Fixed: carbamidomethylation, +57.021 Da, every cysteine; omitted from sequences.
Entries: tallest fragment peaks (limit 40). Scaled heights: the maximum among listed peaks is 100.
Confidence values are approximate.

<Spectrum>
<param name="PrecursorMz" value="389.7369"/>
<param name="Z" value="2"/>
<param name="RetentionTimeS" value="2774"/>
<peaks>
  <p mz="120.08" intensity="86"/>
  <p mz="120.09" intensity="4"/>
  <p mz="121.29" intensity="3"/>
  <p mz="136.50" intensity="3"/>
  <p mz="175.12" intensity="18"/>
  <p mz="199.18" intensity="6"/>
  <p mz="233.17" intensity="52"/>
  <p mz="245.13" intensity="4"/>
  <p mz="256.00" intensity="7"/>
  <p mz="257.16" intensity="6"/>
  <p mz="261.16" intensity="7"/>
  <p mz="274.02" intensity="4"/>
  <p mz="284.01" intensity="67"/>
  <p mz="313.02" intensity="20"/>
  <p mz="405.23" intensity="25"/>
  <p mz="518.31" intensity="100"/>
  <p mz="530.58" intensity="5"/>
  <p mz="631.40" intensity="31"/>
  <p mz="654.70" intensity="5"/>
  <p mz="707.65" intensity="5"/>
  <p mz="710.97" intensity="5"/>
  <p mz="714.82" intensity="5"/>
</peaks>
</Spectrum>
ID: FLLMVR
Certainty: 0.95
Calculated monoisotopic mass: 777.4571 Da | Share of listed intensity explained: 70% | Neutral mass: 777.459 Da | Residues whose order the peaks leave open: M4-V5
Labelled peaks:
| m/z | ion |
|---|---|
| 120.08 | Imm-F |
| 175.12 | y1+ |
| 233.17 | a2+ |
| 245.13 | internal-LM |
| 257.16 | y2-NH3+ |
| 261.16 | b2+ |
| 405.23 | y3+ |
| 518.31 | y4+ |
| 631.40 | y5+ |

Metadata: This one is from Homo sapiens. Digestion enzyme: trypsin. Fragmentation used: HCD.